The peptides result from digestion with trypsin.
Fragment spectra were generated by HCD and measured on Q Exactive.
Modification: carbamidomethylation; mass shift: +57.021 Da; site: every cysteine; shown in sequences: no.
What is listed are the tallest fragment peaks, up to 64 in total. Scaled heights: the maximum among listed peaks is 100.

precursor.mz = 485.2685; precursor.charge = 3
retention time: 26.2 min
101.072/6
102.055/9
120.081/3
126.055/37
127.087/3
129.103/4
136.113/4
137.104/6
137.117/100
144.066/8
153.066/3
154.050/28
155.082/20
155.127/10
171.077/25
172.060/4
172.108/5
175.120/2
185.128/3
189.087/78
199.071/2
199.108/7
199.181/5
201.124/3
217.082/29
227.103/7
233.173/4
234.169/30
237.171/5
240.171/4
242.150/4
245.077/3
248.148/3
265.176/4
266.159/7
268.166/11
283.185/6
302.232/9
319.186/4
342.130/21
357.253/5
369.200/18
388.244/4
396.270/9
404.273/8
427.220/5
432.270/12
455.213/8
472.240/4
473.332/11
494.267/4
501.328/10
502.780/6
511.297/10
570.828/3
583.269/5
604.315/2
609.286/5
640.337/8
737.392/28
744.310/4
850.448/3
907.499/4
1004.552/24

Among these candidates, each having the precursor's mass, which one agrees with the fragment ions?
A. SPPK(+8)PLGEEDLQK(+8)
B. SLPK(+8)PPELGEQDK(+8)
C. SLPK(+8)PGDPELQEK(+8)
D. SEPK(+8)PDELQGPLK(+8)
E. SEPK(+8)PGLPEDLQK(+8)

Candidate E.

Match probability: 99%
Fragment matches:
  137.12 y1-H2O
  189.09 a2
  217.08 b2
  737.39 y6
  1004.55 y9
  342.13 PED internal
  369.20 y6²⁺
  268.17 PGL internal
  501.33 PK(+8)PGL internal
  155.13 y1
  511.30 y4
  102.06 Imm-E
  396.27 y3
  455.21 LPED internal
  640.34 y5
  404.27 K(+8)PGL internal
  266.16 y2-NH3
  101.07 Imm-Q
  283.19 y2
  502.78 y9²⁺
  583.27 PEDLQ internal
  609.29 PGLPED internal
  907.50 y8
  265.18 y2-H2O
  388.24 PK(+8)PG internal
  494.27 y4-NH3
  570.83 y10²⁺
  199.07 b2-H2O
  604.32 b6